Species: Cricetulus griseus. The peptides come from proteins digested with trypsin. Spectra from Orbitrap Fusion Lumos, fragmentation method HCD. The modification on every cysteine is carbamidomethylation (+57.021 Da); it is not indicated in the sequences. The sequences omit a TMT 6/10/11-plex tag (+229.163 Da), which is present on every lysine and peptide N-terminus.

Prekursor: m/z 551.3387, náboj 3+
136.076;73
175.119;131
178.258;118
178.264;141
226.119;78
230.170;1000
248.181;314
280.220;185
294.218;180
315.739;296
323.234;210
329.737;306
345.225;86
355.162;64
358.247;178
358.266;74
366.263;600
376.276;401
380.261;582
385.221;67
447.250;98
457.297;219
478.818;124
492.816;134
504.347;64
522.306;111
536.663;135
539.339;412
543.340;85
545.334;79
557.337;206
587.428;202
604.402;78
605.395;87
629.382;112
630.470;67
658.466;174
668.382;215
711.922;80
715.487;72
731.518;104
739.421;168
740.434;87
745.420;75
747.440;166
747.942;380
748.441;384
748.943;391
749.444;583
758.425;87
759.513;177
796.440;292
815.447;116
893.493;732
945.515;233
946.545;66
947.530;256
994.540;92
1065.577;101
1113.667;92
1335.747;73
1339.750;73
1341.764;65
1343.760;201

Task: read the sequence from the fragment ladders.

The 3+ precursor at m/z 551.3387 corresponds to a neutral mass of 1650.994 Da.

y ions, from the C-terminus, starting at water plus a proton (19.018):
y1 376.276: +357.258 = K(+229.16)
y2 539.339: +163.063 = Y
y3 668.382: +129.043 = E
y4 739.421: +71.039 = A
y5 796.440: +57.019 = G
y6 893.493: +97.053 = P
y7 994.540: +101.047 = T
y8 1065.577: +71.037 = A
Taking the last y ion from MH+ leaves 586.42 = K(+229.16) with the terminal +229.16

b series from the N-terminal end, starting value H+ (1.007):
b1 587.428: +586.421 = K(+229.16) with the terminal +229.16
b2 658.466: +71.038 = A
b3 759.513: +101.047 = T
b ion 1113.667: +354.154 = an unresolved gap
Remainder from the last b ion to MH+ minus water: 520.32 = a mass that would fit K(+229.16) + Y

Answer: the peptide is KATPGAEYK, with calculated mass 1650.991 Da.

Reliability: secure
Peaks accounted for: 230.170 tag ion, 893.493 y6, 380.261 b3++, 539.339 y2, 376.276 y1, 329.737 b2++, 796.440 y5, 457.297 b5++, 668.382 y3, 557.337 b7++, 587.428 b1, 294.218 b1++, 759.513 b3, 658.466 b2, 739.421 y4, 492.816 b6++, 731.518 a3, 1065.577 y8, 447.250 y6++, 1113.667 b7, 994.540 y7, 545.334 prec-H2O+++, 226.119 PGA internal, 358.266 y1-H2O, 136.076 immonium Y, 630.470 a2, 355.162 PGAE internal